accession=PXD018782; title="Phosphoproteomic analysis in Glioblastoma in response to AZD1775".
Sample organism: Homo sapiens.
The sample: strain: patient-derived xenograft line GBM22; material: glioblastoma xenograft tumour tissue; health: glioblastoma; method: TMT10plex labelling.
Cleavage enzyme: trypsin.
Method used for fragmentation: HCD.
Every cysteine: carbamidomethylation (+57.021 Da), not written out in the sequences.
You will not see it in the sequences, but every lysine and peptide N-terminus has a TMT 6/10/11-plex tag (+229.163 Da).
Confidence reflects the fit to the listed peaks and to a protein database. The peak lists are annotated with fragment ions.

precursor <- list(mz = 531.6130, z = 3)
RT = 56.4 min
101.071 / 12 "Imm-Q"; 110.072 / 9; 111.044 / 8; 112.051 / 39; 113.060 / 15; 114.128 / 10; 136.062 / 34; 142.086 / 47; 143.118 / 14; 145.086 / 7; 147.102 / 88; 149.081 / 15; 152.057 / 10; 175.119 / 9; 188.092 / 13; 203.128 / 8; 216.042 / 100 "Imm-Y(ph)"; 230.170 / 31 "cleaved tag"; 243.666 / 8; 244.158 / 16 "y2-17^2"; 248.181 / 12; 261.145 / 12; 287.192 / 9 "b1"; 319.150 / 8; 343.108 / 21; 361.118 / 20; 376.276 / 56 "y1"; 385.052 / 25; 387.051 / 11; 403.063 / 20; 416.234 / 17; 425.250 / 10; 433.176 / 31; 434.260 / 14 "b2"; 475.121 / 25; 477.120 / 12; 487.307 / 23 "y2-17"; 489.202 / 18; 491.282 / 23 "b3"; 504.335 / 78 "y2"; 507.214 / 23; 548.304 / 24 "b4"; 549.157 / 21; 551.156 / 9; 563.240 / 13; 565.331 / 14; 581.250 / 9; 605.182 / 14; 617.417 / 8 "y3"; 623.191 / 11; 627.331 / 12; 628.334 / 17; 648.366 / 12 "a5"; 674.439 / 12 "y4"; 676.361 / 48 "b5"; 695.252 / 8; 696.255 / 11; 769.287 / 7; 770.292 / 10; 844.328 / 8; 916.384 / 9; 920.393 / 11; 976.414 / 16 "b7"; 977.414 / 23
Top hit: GFGGQY[Phospho]GIQK - 0.99
Error: +0.4 ppm; Matched intensity: 38%; Cleavages seen: 9 of 9; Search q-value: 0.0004; Precursor neutral mass: 1591.817 Da; Residues whose order the peaks leave open: none